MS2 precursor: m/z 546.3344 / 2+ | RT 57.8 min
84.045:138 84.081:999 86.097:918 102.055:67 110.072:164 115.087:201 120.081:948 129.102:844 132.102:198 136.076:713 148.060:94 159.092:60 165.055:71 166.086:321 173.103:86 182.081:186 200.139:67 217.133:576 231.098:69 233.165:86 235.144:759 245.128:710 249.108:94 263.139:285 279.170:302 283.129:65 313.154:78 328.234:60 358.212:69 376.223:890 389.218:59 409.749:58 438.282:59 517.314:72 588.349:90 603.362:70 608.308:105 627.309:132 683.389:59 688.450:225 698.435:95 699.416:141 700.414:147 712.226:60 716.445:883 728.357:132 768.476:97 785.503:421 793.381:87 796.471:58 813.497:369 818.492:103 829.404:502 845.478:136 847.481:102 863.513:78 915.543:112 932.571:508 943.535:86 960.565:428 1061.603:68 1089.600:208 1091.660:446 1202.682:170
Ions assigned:
132.102,y1 +L
279.170,y2 +F
376.223,y3 +P
200.139,b2 +KA
328.234,b3 +K
603.362,b5 +QF
716.445,b6 +L
813.497,b7 +P
960.565,b8 +F
358.212,y3-H2O
438.282,b4-H2O
698.435,b6-H2O
699.416,b6-NH3
796.471,b7-NH3
943.535,b8-NH3
688.450,a6
785.503,a7
932.571,a8
1091.660,precursor
389.218,int QFL
517.314,int KQFL
84.045,immonium Q-NH3
84.081,immonium K-NH3
86.097,immonium L/I
120.081,immonium F
Peptide matches:
1. KAKQFLPFL 0.99
Mods: none
Calculated mass: 1090.6539 Da
Error: +0.3 ppm
Explained intensity: 52%
Bonds covered: 6 of 8
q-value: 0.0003
Protein: Staphylococcal nuclease domain-containing protein 1 (SND1, Q7KZF4)
Location: 513-521
Taxon: Homo sapiens
Precursor neutral mass: 1090.654 Da
Order not fixed by the main ion series: K1-A2, Q4-F5

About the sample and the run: The study covers Homo sapiens and Human immunodeficiency virus 1. Recorded for this sample: strain: CD4.221-C*12:02; material: B lymphoblastoid cells; treatment: HIV-1 NL4-3 PolV472A infection; genotype: virus Pol V472A mutant; time: 3 days post infection; extract: HLA class I peptides (W6/32 immunoprecipitation); fraction: even fraction pool. Digestion: none; peptides measured without protease treatment. Source instrument: Q Exactive HF.